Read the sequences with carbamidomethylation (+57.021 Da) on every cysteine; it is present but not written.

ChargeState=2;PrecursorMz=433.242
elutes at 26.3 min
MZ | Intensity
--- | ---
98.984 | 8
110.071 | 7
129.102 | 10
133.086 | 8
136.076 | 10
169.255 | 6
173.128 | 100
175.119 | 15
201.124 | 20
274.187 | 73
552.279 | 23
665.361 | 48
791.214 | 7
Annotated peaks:
- y1+, 175.119
- y2+, 274.187
- y4+, 552.279
- y5+, 665.361
- b2+, 201.124
- a2+, 173.128
- imm Y, 136.076
Leading candidate: SIIYDVR, secure, 99%
Modified residues: none
Stretches of unproven order: S1-I2, Y4-D5

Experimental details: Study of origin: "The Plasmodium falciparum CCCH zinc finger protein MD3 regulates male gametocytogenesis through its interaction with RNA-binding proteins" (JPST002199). The study asks how the CCCH zinc finger protein MD3 controls male gametocyte development in Plasmodium falciparum. Proximity labelling (BioID) of MD3 in gametocytes, followed by mass spectrometry of the biotinylated proteins, was used to map its interaction network. Sample details: organism: Plasmodium falciparum. The enzyme used for digestion was trypsin. MS2 fragmentation method: HCD.